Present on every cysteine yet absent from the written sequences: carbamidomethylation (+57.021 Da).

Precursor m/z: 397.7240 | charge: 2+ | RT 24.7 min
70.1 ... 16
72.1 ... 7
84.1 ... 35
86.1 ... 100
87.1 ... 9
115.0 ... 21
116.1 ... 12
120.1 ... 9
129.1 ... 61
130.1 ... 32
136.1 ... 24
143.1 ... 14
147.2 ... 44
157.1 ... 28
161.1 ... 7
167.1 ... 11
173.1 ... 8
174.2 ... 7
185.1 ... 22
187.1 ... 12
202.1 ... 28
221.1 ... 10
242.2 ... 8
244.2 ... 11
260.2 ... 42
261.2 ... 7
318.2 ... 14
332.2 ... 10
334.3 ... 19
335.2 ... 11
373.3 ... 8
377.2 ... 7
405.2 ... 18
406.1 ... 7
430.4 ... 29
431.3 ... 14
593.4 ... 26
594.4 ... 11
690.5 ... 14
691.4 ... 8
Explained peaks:
- imm L/I, 86.1
- y1-H2O, 129.1
- y1, 147.2
- y2, 260.2
- y4, 430.4
- b2, 202.1
- y5, 593.4
- imm Y, 136.1
- b2-NH3, 185.1
- b4-NH3, 405.2
- y5+i, 594.4
- y2-H2O, 242.2
- y3, 373.3
ID: SNYGILK
Assignment confidence: 99%
Elemental formula: C36H59N9O11
Calculated mass: 793.4334 Da
Error: +0.1 ppm
Matched intensity: 54%
Cleavages seen: 5 of 6
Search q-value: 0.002
Source protein: SAG-related sequence SRS25 (SRS25, S8FBZ9)
Protein positions: 108-114
Measured neutral mass: 793.433 Da

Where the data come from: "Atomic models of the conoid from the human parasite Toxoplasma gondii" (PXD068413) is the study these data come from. The sample analysed here came from Toxoplasma gondii. Cryo-EM structures of the Toxoplasma gondii conoid complexes were determined and conoid proteins identified. Proteomics of isolated conoid preparations (gel-separated, pooled sections) supported protein identification; a single run is deposited. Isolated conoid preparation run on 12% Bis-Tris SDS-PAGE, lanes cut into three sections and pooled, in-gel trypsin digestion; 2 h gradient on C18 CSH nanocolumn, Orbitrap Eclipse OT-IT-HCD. Peptides were produced with trypsin as the protease. Acquisition instrument: Orbitrap Eclipse. Fragment tolerance: 0.5 m/z.